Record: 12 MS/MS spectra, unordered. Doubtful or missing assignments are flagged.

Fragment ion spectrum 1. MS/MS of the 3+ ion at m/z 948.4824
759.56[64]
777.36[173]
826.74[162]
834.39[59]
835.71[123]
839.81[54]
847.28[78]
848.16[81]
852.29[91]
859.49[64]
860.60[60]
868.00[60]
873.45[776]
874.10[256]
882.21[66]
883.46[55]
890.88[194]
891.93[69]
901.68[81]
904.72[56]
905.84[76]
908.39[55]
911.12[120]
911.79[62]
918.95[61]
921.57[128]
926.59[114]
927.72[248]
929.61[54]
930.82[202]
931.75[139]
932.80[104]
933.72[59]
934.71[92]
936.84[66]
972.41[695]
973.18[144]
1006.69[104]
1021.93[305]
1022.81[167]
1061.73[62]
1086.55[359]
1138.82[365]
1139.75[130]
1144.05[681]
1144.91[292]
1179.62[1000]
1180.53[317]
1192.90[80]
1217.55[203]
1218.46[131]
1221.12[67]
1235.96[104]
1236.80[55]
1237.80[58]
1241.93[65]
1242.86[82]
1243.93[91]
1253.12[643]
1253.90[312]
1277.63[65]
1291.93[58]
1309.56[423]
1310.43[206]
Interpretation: LLLM(+15.99)ADEVYQVNVYQDERPFVSAK
Posterior probability: 0.90
Bonds covered: 10 of 23; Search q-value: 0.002; Order not shown by the fragments: M4-A5, D6-E7, N12-Y14, Q15-K24
Peak labels: 777.36: y13++; 826.74: y14++; 890.88: y15++; 972.41: y16++; 1021.93: y17++; 1144.05: y19++; 835.71: y21+++; 1309.56: y22++; 911.12: y23+++; 834.39: b14++; 883.46: b8-H2O; 873.45: y22+++ or a8

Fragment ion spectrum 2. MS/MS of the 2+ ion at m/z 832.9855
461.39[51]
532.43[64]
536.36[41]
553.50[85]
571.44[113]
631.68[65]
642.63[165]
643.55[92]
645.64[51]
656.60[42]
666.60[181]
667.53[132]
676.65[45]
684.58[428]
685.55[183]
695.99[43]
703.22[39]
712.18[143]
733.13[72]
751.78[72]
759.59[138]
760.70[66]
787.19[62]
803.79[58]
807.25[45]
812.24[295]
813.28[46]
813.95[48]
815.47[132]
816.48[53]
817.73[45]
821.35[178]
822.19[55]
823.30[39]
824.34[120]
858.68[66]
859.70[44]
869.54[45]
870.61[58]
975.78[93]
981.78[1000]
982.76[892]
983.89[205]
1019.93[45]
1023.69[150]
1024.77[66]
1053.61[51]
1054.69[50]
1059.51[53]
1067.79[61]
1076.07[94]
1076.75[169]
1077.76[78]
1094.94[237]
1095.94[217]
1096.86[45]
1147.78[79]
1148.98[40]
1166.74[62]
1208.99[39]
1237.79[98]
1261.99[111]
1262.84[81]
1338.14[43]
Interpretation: SLQELLPEIPLWVK
Posterior probability: 0.90
Bonds covered: 4 of 13; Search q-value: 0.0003; Order not shown by the fragments: S1-L2, Q3-L5, P7-I9, P10-K14
Peak labels: 642.63: y5; 981.78: y8; 1094.94: y9; 733.13: y12++; 571.44: b5; 684.58: b6; 1023.69: b9; 1076.75: y9-H2O; 553.50: b5-H2O; 666.60: b6-H2O; 656.60: a6; 824.34: precursor-H2O++; 685.55: b6 M+1; 1024.77: b9 M+1

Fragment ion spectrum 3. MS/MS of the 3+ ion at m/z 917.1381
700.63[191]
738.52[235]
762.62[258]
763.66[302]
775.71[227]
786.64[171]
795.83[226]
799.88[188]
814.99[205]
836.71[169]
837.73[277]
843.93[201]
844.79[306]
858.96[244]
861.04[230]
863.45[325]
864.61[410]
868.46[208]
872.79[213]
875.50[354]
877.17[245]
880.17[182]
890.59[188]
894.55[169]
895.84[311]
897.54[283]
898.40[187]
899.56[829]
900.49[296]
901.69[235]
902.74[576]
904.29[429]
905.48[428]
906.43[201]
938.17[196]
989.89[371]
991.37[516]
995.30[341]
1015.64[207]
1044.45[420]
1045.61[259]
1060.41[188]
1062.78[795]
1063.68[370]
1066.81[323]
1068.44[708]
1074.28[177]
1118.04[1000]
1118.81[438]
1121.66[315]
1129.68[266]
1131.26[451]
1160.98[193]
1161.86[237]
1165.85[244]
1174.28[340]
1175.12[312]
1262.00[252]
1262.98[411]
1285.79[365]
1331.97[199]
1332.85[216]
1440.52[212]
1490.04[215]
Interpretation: ITFQGEADEAPDTITGDIIFVLQQK
Posterior probability: 0.90
Bonds covered: 8 of 24; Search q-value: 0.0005; Order not shown by the fragments: I1-E9, P11-D12, T13-I18, Q23-K25
Peak labels: 762.62: y6; 875.50: y7; 738.52: y13++; 844.79: y15++; 880.17: y16++; 991.37: b9; 938.17: b18++; 1068.44: b20++; 1118.04: b21++; 1174.28: b22++; 1044.45: b10-H2O; 814.99: b16-H2O++; 795.83: y14++ or b15++; 1045.61: b10-H2O M+1

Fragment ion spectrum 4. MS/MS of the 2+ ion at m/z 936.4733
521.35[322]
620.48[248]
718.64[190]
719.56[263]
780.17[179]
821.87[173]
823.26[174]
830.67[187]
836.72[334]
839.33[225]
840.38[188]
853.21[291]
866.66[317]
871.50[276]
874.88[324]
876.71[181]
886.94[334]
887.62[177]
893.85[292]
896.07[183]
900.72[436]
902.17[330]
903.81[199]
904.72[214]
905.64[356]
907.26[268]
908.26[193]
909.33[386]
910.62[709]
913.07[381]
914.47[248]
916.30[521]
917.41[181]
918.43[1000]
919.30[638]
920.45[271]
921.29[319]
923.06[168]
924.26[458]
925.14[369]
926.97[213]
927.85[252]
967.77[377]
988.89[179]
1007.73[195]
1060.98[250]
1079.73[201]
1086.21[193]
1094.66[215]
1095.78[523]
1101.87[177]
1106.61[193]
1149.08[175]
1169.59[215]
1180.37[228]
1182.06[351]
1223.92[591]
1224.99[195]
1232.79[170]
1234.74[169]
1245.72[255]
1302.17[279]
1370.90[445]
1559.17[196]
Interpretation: EALSTFQQTFVVSDATK
Posterior probability: 0.99
Bonds covered: 10 of 16; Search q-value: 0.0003; Order not shown by the fragments: E1-A2, S4-T5, S13-K17
Peak labels: 521.35: y5; 620.48: y6; 719.56: y7; 866.66: y8; 967.77: y9; 1095.78: y10; 1223.92: y11; 1370.90: y12; 780.17: y14++; 836.72: y15++; 905.64: b8; 887.62: b8-H2O; 1234.74: b11-H2O; 927.85: precursor-H2O++; 1224.99: y11 M+1

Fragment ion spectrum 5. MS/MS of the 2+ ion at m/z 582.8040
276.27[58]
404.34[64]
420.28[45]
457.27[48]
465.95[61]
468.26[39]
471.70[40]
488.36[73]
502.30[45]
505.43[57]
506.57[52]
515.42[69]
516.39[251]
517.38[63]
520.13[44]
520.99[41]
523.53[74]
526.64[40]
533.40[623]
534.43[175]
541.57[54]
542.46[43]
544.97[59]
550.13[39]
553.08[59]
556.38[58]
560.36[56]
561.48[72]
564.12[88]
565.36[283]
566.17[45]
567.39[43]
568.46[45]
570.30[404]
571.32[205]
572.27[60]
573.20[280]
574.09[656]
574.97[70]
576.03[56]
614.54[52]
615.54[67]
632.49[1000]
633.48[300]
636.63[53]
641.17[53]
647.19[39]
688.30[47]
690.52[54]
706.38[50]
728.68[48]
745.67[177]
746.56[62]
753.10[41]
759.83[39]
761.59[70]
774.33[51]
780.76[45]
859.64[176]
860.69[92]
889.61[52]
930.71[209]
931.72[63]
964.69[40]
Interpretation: FSANIVEQTR
Posterior probability: 0.99
Bonds covered: 6 of 9; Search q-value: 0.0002; Order not shown by the fragments: F1-S2, V6-E7, T9-R10
Peak labels: 276.27: y2; 404.34: y3; 632.49: y5; 745.67: y6; 859.64: y7; 930.71: y8; 420.28: b4; 761.59: b7; 889.61: b8; 505.43: a5; 516.39: b5-NH3 or y4-NH3; 533.40: y4 or b5; 574.09: precursor-H2O++; 633.48: y5 M+1; 746.56: y6 M+1; 860.69: y7 M+1; 931.72: y8 M+1

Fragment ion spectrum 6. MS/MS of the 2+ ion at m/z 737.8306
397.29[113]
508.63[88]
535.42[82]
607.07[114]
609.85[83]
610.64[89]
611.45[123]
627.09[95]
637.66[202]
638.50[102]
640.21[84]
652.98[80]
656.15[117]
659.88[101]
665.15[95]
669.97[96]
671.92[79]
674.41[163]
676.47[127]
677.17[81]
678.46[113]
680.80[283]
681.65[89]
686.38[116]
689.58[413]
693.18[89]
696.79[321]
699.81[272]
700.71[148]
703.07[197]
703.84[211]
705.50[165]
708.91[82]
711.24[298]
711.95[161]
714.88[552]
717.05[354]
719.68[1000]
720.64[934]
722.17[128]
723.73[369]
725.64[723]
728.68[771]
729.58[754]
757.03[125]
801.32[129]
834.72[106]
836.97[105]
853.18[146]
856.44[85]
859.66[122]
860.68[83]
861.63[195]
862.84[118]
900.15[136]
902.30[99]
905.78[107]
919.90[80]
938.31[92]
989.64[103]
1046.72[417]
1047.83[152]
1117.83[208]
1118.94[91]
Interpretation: NGGEAGQNAEDASVR
Posterior probability: 0.98
Bonds covered: 5 of 14; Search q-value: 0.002; Order not shown by the fragments: N1-E4, N8-A9, E10-R15
Peak labels: 676.47: y6; 861.63: y8; 989.64: y9; 1046.72: y10; 1117.83: y11; 671.92: y14-H2O++; 1047.83: y10 M+1; 1118.94: y11 M+1

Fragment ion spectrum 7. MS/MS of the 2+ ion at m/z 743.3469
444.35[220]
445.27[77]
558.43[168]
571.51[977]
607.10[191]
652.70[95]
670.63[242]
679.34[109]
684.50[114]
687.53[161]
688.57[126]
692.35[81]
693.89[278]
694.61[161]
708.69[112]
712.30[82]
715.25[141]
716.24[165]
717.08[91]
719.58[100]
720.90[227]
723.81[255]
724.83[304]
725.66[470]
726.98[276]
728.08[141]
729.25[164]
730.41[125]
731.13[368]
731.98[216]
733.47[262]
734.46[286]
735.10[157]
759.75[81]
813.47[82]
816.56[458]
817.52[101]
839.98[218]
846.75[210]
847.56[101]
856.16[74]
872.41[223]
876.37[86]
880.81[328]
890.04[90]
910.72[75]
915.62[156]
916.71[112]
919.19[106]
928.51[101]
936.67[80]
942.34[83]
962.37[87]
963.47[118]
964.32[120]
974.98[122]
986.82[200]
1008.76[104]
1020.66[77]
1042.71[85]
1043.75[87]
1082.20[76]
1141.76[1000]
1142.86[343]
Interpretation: GTDAPEVEENPTAR
Posterior probability: 0.99
Bonds covered: 7 of 13; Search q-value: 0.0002; Order not shown by the fragments: G1-D3, P5-E6, P11-R14
Peak labels: 444.35: y4; 558.43: y5; 687.53: y6; 816.56: y7; 915.62: y8; 1141.76: y10; 607.10: y11++; 928.51: b9; 1042.71: b10; 910.72: b9-H2O; 571.51: b6 or y10++; 670.63: b7 or y6-NH3; 734.46: precursor-H2O++; 445.27: y4 M+1; 817.52: y7 M+1; 916.71: y8 M+1; 1142.86: y10 M+1

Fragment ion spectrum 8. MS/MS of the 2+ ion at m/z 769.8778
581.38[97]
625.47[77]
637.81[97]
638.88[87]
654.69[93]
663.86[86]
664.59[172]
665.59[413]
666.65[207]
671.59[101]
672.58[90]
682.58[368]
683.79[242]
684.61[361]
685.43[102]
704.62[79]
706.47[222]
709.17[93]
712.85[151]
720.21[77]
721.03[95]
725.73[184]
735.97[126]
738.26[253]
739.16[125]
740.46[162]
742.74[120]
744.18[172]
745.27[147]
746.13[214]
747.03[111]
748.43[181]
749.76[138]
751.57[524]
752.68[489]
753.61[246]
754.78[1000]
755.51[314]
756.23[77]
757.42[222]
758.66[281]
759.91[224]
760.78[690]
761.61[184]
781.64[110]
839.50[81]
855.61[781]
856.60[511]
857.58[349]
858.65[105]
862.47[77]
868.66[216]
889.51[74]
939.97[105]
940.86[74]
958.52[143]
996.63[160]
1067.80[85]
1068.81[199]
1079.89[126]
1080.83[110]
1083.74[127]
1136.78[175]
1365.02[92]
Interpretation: NVELSQSVTDYQR
Posterior probability: 0.99
Bonds covered: 7 of 12; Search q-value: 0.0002; Order not shown by the fragments: N1-L4, D10-Q12
Peak labels: 581.38: y4; 682.58: y5; 781.64: y6; 868.66: y7; 996.63: y8; 1083.74: y9; 671.59: b6; 758.66: b7; 958.52: b9; 1365.02: b12; 664.59: y5-H2O; 740.46: b7-H2O; 760.78: precursor-H2O++

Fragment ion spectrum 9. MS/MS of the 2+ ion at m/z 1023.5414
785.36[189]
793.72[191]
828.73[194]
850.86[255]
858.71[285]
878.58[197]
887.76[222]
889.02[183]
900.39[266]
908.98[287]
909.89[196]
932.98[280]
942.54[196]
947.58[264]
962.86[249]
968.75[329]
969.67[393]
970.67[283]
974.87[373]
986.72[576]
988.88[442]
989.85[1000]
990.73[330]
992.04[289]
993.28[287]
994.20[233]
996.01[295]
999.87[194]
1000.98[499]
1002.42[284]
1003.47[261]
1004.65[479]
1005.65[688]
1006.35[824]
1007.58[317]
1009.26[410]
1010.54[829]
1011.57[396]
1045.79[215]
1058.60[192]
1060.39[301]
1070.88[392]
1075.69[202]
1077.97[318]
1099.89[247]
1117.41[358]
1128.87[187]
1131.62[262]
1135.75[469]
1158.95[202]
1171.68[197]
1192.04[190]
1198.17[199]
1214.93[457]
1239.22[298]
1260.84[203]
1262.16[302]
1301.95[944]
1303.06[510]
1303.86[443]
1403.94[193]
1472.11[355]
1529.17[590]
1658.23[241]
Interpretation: FGLAEGGLSDIQQLDELLK
Posterior probability: 0.90
Bonds covered: 8 of 18; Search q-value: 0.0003; Order not shown by the fragments: F1-A4, G7-L8, Q13-K19
Peak labels: 858.71: y7; 986.72: y8; 1099.89: y9; 1214.93: y10; 1301.95: y11; 1472.11: y13; 1529.17: y14; 1658.23: y15; 947.58: b10; 1303.06: y11 M+1

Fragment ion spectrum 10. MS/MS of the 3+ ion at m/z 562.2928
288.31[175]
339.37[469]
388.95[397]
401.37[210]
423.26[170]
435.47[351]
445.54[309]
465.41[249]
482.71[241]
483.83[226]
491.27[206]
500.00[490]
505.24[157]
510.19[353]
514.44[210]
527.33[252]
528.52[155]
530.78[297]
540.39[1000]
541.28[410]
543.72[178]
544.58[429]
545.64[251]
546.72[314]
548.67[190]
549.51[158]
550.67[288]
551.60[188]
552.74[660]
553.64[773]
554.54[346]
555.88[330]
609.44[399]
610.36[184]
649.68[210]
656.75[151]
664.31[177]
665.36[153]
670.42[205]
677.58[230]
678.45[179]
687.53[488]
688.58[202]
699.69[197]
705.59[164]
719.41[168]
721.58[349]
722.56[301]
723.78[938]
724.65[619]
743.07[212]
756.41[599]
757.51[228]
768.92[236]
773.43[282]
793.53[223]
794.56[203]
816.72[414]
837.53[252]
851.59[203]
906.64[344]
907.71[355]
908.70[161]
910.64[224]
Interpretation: NEGRDLAIEGNEVIR
Posterior probability: 0.50
Also possible: NEGRDLALEGNEVIR - 0.50
The sequence fits with Ile and with Leu.
Peak labels, taking the likeliest candidate: 288.31: y2; 687.53: y6; 816.72: y7; 465.41: y8++; 721.58: y13++; 435.47: b8++; 500.00: b9++; 699.69: b13++; 670.42: y6-NH3; 688.58: y6 M+1

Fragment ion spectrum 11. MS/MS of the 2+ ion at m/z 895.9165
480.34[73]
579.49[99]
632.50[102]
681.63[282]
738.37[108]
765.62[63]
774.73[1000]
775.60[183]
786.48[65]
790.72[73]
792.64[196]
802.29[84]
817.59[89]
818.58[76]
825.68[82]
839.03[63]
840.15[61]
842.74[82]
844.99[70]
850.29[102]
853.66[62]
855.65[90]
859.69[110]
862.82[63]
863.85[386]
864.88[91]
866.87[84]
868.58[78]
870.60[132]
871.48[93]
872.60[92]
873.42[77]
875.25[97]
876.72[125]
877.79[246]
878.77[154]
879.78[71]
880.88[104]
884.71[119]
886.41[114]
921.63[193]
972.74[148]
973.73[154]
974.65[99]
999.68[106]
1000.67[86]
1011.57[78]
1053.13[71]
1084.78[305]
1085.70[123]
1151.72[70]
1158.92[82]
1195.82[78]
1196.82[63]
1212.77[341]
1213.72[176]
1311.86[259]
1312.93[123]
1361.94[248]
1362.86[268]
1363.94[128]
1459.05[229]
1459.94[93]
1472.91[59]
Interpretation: NFAFVQYESQEEATK
Posterior probability: 0.99
Bonds covered: 9 of 14; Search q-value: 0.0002; Order not shown by the fragments: S9-E12, A13-K15
Peak labels: 792.64: y7; 921.63: y8; 1084.78: y9; 1212.77: y10; 1311.86: y11; 1459.05: y12; 765.62: y13++; 839.03: y14++; 480.34: b4; 579.49: b5; 870.60: b7; 999.68: b8; 1472.91: b12; 1195.82: y10-NH3; 853.66: b7-NH3; 871.48: b7 M+1; 1000.67: b8 M+1; 1085.70: y9 M+1; 1213.72: y10 M+1; 1312.93: y11 M+1; 1459.94: y12 M+1

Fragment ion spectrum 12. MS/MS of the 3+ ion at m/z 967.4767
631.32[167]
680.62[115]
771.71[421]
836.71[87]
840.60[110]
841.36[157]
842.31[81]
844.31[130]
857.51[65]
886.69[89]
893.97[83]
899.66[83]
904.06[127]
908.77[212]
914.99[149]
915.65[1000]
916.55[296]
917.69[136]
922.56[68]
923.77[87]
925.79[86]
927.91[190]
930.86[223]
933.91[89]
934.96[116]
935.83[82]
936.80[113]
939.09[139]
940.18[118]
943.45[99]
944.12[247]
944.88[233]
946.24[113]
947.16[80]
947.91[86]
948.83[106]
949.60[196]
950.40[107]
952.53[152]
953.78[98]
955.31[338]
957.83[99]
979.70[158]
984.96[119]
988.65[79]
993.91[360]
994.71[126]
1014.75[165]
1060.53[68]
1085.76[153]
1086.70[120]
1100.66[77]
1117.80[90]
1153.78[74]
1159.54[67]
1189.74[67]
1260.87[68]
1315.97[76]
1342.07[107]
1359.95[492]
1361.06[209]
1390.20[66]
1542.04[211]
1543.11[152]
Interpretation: EVQEPQHVLEAVPETEAVPEAAEEAAK
Posterior probability: 0.90
Bonds covered: 9 of 26; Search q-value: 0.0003; Order not shown by the fragments: E1-L9, P13-E14, P19-K27
Peak labels: 915.65: y9; 1014.75: y10; 1085.76: y11; 1315.97: y13; 1542.04: y15; 771.71: y15++; 1060.53: b9; 1189.74: b10; 1260.87: b11; 1359.95: b12; 680.62: b12++; 844.31: b15++; 908.77: b16++; 944.12: b17++; 993.91: b18++; 899.66: b16-H2O++; 916.55: y9 M+1; 1086.70: y11 M+1; 1361.06: b12 M+1; 1543.11: y15 M+1

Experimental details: The sample was obtained from Selaginella moellendorffii. Enzyme: trypsin. Note that the instrument was Orbitrap Fusion Lumos. Fragments were measured at unit resolution, so match them within 0.5 m/z.